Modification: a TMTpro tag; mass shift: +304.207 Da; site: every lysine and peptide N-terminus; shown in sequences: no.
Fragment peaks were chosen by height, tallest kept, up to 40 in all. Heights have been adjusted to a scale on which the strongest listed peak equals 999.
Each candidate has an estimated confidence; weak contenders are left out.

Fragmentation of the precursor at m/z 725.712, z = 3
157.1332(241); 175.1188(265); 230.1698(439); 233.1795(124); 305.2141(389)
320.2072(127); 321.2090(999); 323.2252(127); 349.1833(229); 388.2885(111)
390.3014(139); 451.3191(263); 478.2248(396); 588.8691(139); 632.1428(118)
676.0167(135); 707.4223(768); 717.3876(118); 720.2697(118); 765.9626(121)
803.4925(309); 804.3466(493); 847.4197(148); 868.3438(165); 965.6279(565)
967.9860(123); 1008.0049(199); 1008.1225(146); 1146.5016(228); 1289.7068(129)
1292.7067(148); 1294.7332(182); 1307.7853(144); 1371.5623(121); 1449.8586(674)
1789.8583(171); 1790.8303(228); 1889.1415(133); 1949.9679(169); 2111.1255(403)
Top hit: IKDINDQM(ox)DESSR
Chance of being right: 0.90
Calculated monoisotopic mass: 2174.1134 Da
Intensity explained: 29%
Cleavages seen: 5 of 12
Protein match: Pleckstrin homology-like domain family B member 2 (Phldb2, Q8K1N2)
Protein positions: 604-616
Taxon: Mus musculus
Measured neutral mass: 2174.114 Da
Residues whose order the peaks leave open: I1-D3, I4-D6, Q7-D9
Interpreted peaks: 175.1188 is y1; 349.1833 is y3; 478.2248 is y4; 868.3438 is y7; 965.6279 is b3; 1307.7853 is b6; 804.3466 is y7-CH4SO; 1146.5016 is y10-CH4SO; 390.3014 is a1; 305.2141 is intact tag

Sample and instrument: The sample was sourced from Mus musculus. Sample conditions: strain: C57BL/6J; genotype: wild type; mixed in run: ages 6, 15, 24 and 30 months. Peptides were generated by digestion with trypsin. The instrument in this experiment was Orbitrap Fusion Lumos.